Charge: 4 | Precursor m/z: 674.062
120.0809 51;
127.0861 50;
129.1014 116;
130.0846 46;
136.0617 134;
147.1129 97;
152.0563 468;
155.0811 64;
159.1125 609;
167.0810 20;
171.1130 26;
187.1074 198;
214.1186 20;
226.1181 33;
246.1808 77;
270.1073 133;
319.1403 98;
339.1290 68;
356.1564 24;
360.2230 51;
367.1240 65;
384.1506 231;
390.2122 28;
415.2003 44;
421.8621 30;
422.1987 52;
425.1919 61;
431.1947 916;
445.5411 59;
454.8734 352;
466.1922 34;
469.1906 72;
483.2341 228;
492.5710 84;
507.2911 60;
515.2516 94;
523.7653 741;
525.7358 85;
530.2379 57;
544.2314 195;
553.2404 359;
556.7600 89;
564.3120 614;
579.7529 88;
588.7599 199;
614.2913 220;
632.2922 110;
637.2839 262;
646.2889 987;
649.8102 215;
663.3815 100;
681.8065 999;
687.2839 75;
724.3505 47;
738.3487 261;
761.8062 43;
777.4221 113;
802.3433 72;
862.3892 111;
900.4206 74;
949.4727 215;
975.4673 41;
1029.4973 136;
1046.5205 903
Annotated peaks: y1 +K 147.1129 | y2 +V 246.1808 | y4 +GG 360.2230 | y5 +F 507.2911 | b8++ 515.2516 | y1-H2O 129.1014 | y1-NH3 130.0846 | immonium F 120.0809
Rank 1: LMYEHNLQRTAC(cam)NM(ox)TYGSFGGVK, 0.85
Mods: carbamidomethylation on C12 and oxidation on M14 | Elemental formula: C115H177N33O36S3 | Bonds covered: 5 of 22 | Organism: Homo sapiens

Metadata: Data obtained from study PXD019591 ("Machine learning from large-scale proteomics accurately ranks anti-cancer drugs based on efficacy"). Species sampled: Homo sapiens. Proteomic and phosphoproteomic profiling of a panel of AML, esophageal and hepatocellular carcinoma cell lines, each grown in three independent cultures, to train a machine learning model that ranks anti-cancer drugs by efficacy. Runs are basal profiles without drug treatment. The sample: material: cancer cell line. Digestion of the proteins employed trypsin. Instrument = Q Exactive Plus.